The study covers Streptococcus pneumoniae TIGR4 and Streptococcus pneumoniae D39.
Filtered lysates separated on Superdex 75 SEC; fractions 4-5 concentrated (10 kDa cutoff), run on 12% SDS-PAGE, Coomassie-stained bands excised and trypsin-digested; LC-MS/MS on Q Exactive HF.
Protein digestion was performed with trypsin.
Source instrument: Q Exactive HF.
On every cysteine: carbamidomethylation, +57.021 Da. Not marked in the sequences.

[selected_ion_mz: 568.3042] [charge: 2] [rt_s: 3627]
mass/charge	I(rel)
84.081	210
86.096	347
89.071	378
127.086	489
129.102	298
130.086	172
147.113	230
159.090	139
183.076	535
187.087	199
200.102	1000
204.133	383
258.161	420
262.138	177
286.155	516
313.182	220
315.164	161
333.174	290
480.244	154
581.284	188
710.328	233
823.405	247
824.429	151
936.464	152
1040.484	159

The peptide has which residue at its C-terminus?
K, lysine.

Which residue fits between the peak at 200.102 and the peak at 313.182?
The gap equals 113.080 and corresponds to leucine or isoleucine (L/I), which has a residue mass of 113.084.

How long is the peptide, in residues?
10 residues in total.

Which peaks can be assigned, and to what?
84.081: Imm-K-NH3
86.096: Imm-L/I
129.102: y1-H2O
130.086: y1-NH3
147.113: y1
183.076: b2-NH3
200.102: b2
262.138: y2
313.182: b3
315.164: y3-H2O
333.174: y3
480.244: y4
581.284: y5
710.328: y6
823.405: y7

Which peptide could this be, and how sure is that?
AQLIETFADK
Posterior probability: 99%

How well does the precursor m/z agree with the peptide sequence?
A theoretical m/z of 568.3033 puts the error at +1.5 ppm.

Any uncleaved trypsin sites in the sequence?
No site was missed.